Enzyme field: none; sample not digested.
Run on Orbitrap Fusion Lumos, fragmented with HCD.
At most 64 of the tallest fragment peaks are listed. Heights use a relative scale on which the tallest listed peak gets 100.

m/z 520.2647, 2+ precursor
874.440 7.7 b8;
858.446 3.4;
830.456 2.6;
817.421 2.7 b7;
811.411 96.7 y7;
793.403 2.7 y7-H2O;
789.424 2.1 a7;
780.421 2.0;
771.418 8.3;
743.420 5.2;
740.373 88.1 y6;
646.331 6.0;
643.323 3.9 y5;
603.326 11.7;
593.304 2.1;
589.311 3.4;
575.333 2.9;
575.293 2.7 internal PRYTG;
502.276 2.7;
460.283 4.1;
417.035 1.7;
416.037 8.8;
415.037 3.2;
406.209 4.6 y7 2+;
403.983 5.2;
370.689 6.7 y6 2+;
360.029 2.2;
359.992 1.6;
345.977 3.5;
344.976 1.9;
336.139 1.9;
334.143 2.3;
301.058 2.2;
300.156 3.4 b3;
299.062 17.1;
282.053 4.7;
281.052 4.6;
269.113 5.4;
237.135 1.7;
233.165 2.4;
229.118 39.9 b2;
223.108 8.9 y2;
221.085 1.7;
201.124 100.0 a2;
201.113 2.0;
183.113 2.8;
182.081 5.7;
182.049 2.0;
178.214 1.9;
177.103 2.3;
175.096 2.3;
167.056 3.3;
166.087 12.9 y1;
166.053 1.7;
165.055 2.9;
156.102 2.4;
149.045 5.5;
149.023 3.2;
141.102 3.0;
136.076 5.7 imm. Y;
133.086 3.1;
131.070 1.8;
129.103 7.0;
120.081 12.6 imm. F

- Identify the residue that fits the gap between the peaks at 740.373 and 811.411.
  The spacing comes out at 71.038. That corresponds to alanine (A), residue mass 71.037.

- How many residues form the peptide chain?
  Length: 9 residues.

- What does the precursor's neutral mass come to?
  Subtract 1.00728 from the m/z and multiply the result by 2: 1038.515 Da.

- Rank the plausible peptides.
  DIAPRYTGF
Probability: 99%

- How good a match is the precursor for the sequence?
  The calculated m/z comes out at 520.2640, for an error of +1.3 ppm.

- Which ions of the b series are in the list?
  b2, b3, b7 and b8.

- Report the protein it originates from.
  Probable small intestine urate exporter (SLC17A4, Q9Y2C5), residues 419 to 427.

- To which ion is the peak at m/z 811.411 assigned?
  What appears at m/z 811.411 is y7, namely the last 7 residues (APRYTGF), charge 1+.